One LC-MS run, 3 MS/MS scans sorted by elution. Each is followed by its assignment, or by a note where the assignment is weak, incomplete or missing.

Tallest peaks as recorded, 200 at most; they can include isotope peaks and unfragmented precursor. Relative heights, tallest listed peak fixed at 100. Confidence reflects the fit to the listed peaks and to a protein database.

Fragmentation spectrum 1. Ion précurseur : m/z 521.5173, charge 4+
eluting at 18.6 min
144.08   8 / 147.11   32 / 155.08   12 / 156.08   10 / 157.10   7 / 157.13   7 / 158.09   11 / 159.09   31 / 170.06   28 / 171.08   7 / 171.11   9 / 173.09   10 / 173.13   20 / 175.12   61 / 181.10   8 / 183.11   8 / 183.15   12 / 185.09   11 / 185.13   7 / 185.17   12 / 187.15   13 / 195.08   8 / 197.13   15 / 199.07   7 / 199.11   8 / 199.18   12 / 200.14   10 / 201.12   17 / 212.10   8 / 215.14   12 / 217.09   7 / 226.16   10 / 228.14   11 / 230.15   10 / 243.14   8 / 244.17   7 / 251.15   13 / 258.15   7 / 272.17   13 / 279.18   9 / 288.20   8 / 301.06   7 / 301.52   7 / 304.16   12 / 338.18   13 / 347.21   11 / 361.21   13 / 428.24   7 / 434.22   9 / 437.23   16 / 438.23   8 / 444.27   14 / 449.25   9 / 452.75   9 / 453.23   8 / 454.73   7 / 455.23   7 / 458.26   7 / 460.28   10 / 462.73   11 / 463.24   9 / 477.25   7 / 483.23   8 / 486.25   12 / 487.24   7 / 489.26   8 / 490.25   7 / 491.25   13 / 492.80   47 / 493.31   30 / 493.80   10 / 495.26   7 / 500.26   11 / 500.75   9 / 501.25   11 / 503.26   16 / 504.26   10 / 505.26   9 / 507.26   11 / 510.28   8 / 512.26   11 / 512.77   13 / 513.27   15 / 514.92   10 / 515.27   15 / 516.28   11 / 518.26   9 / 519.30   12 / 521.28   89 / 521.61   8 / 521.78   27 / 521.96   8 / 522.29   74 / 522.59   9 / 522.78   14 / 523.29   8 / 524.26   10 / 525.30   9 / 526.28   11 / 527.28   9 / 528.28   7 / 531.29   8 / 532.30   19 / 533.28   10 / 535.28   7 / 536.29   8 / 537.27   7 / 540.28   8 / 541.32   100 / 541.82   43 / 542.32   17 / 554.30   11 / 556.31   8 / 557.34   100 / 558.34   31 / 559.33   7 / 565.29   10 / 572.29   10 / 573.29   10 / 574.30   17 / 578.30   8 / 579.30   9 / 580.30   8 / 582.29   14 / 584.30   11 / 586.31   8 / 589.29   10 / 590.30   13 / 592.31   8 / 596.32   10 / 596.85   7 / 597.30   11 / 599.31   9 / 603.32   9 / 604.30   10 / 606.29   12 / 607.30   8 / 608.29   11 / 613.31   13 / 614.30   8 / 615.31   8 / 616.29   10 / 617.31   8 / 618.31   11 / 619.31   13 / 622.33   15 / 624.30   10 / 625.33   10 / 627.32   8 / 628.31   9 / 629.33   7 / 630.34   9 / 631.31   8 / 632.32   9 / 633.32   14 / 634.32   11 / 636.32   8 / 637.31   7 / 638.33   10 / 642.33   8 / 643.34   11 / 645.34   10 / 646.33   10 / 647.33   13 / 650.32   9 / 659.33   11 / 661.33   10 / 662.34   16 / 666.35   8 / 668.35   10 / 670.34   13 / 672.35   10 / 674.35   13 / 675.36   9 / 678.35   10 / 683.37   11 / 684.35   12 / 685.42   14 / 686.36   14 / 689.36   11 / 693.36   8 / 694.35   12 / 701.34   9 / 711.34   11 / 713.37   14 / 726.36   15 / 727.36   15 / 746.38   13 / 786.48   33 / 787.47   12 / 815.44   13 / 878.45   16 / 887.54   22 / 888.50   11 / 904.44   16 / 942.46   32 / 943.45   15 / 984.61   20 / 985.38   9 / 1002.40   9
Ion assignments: 158.09: y_1-NH3 | 159.09: imm. W | 175.12: y_1 | 272.17: a_2 | 279.18: y_5²⁺ | 338.18: internal LHS | 347.21: y_3 | 361.21: y_10³⁺ | 437.23: b_3 | 438.23: b_3 M+1 | 444.27: y_8²⁺ | 460.28: y_4 | 492.80: y_9²⁺ | 524.26: b_4 | 541.32: y_10²⁺ | 541.82: y_10²⁺ M+1 | 557.34: y_5 | 558.34: y_5 M+1 | 607.30: b_5-CH4SO | 786.48: y_7 | 887.54: y_8 | 1002.40: b_8
ID: WLHSM[+15.9949]TDDPPTTKPLTAR (confident)
Theoretical neutral mass: 2082.0204 Da
Precursor error: +9.4 ppm
Explained intensity: 23%

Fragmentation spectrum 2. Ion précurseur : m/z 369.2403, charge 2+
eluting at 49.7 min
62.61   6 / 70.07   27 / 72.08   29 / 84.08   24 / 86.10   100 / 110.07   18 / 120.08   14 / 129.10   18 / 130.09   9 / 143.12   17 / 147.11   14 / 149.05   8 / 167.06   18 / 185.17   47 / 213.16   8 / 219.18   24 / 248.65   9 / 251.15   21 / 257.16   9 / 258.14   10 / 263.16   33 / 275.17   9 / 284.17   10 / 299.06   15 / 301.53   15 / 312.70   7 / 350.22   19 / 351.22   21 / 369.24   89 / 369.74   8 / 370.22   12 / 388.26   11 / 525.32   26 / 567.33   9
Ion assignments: 70.07: imm. P | 72.08: imm. V | 86.10: imm. L/I | 185.17: a_2 | 213.16: b_2 | 257.16: y_2-NH3 | 263.16: y_5²⁺ | 525.32: y_5
ID: VIPPGVR (possible)

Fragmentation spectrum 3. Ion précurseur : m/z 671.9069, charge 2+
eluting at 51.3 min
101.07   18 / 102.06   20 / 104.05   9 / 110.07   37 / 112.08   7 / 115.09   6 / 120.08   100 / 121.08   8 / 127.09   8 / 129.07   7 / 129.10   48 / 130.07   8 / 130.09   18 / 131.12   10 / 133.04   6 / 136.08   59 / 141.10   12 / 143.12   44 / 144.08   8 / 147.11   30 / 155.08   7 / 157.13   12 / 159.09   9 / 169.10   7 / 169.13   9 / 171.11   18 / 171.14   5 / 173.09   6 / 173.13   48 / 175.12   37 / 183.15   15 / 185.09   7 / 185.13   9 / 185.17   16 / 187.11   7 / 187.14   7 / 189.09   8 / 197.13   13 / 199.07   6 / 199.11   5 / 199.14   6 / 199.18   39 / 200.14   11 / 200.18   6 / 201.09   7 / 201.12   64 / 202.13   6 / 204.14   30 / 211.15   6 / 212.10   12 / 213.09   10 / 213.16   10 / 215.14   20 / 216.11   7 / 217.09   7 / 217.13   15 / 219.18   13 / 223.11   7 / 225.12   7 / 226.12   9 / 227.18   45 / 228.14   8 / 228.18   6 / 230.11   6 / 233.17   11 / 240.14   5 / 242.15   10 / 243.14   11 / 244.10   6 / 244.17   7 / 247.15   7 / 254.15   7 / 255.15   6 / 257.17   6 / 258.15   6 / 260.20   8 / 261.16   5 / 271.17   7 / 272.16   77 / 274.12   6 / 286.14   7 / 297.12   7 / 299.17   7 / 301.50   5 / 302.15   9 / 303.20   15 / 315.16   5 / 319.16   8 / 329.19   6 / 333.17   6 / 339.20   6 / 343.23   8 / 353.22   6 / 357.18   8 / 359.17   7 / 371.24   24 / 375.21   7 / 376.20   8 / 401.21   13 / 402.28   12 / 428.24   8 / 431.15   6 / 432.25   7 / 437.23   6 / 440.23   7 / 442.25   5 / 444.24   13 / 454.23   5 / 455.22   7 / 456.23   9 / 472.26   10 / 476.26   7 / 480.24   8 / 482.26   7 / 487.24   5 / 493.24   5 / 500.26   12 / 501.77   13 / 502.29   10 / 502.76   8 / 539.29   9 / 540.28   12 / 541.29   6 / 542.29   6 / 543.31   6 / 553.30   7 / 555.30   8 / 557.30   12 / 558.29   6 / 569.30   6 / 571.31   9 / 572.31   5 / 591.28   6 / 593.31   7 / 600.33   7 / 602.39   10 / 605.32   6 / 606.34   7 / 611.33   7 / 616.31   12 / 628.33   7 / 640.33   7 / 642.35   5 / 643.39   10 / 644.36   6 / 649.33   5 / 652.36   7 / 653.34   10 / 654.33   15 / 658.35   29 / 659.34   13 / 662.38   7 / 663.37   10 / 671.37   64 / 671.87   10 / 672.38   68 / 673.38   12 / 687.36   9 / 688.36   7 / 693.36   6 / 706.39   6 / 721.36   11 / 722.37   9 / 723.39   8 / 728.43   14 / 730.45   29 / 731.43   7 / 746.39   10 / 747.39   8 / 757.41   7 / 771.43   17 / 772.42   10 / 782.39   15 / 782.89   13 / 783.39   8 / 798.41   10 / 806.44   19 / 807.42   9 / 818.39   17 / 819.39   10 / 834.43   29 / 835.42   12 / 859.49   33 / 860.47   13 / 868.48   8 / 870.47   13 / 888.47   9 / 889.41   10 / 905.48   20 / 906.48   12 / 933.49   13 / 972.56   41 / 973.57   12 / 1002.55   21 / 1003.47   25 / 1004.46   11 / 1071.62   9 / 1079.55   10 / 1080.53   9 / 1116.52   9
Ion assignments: 102.06: imm. E | 129.10: y_1-H2O | 130.09: y_1-NH3 | 147.11: y_1 | 173.13: a_2 | 187.11: y_2-NH3 | 201.12: b_2 | 202.13: b_2 M+1 | 204.14: y_2 | 244.17: a_3 | 254.15: b_3-H2O | 272.16: b_3 | 303.20: y_3 | 353.22: b_4-H2O | 402.28: y_4 | 602.39: y_6 | 652.36: b_7-H2O | 723.39: b_8-H2O | 730.45: y_8 | 859.49: y_9 | 972.56: y_10 | 973.57: y_10 M+1 | 1071.62: y_11
ID: SLAVLEGASLVVGK (confident)
Theoretical neutral mass: 1341.7868 Da
Precursor error: +9.3 ppm
Explained intensity: 21%

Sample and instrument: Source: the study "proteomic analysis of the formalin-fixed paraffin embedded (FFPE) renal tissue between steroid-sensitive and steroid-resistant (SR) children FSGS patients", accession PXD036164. Organism: Homo sapiens. Pediatric focal segmental glomerulosclerosis patients were compared by steroid response to find proteins and pathways linked to steroid resistance. Formalin-fixed paraffin-embedded renal biopsies from steroid-sensitive and steroid-resistant patients were profiled by label-free LC-MS/MS proteomics. Conditions of this sample: material: kidney biopsy, formalin-fixed paraffin-embedded; clinical group: focal segmental glomerulosclerosis (children). Protein cleavage by trypsin. MS/MS on Q Exactive HF, fragmentation by HCD.